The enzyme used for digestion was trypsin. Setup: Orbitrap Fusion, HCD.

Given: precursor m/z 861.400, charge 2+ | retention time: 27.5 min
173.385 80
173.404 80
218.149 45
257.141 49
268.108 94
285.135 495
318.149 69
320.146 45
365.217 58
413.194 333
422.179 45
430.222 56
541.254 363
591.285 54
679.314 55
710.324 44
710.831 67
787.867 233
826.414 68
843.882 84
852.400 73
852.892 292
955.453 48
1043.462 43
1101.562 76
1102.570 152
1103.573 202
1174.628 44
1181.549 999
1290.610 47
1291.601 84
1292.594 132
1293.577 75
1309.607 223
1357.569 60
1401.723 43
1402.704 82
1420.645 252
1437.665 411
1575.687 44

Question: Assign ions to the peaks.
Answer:
218.149  y2
257.141  a2
285.135  b2
365.217  y3
413.194  b3
541.254  b4
710.831  y12-NH3++
787.867  y13++
826.414  y7
852.400  parent-H2O++
852.892  parent-NH3++
955.453  y8
1043.462  b8
1181.549  y10
1291.601  y11-H2O
1292.594  y11-H2O M+1
1309.607  y11
1420.645  y12-NH3
1437.665  y12
1575.687  b13

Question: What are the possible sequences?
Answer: FHQQPEEFANEFAK
Confidence: very strong, 99%

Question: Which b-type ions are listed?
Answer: b2, b3, b4, b8 and b13.

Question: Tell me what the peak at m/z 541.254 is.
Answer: The ion observed at m/z 541.254 is b4. It represents the first 4 residues (FHQQ), charge 1+.